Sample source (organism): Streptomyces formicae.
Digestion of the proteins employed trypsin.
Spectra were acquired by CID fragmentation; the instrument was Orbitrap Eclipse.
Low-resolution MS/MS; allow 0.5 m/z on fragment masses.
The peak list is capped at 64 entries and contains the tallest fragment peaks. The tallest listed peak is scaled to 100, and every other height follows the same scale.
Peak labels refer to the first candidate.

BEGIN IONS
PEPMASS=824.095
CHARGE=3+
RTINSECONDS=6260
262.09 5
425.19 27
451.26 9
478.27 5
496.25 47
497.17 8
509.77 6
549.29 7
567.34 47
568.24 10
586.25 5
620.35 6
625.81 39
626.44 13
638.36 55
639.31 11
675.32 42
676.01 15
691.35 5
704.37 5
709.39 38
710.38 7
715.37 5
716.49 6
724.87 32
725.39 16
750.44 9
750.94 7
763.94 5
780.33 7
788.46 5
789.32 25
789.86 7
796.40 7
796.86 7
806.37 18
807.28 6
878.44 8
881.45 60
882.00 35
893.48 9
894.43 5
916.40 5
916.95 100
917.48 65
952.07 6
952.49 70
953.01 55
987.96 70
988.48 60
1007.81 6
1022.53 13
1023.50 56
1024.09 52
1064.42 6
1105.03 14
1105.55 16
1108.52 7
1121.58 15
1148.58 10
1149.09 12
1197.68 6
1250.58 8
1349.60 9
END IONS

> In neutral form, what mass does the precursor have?
Subtract 1.00728 from the m/z and multiply the result by 3: 2469.263 Da.

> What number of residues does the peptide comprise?
Length: 21 residues.

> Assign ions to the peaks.
y2 +SR (262.09); y3 +Y (425.19); y4 +A (496.25); y5 +A (567.34); y6 +A (638.36); y7 +A (709.39); y9 +AL (893.48); y10 +E (1022.53); b9 (1250.58); b9^2+ (625.81); b11^2+ +VV (724.87); b14^2+ +EAL (881.45); b15^2+ +A (916.95); b16^2+ +A (952.49); b17^2+ +A (987.96); b18^2+ +A (1023.50); b19^2+ +Y (1105.55); b20^2+ +S (1148.58); y4-H2O (478.27); y6-H2O (620.35); y7-H2O (691.35); y13^2+ or b10^2+ (675.32); b12^2+ or y15^2+ (789.32); b8 or y11 (1121.58); b10 or y13 (1349.60); y4 iso1 (497.17); y5 iso1 (568.24); y6 iso1 (639.31); y7 iso1 (710.38)

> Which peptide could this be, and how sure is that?
(+304.21)-SGQTTDLNEVVEALAAAAYSR (0.99)